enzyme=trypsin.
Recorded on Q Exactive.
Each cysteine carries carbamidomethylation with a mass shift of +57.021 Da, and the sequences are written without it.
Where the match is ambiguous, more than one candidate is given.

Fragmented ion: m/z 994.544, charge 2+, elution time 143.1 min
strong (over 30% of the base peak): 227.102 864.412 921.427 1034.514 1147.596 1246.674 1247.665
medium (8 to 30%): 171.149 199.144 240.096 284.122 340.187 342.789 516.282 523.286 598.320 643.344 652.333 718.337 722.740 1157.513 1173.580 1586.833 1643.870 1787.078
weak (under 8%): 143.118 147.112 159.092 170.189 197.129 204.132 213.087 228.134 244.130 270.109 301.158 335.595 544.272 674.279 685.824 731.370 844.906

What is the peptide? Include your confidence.
VVFGPELVLLGPDEQFTK
Probability: 99%

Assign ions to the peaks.
147.112 → y1
171.149 → a2
199.144 → b2
213.087 → internal PD
227.102 → internal PE
270.109 → internal GPD
284.122 → internal GPE
340.187 → internal PEL
523.286 → y4
652.333 → y5
864.412 → y7
921.427 → y8
1034.514 → y9
1147.596 → y10
1246.674 → y11

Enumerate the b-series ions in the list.
b2.

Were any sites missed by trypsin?
Missed sites: 0.

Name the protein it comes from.
MVP (MEDL_1334, A0A8S3PPQ6), residues 122 to 139.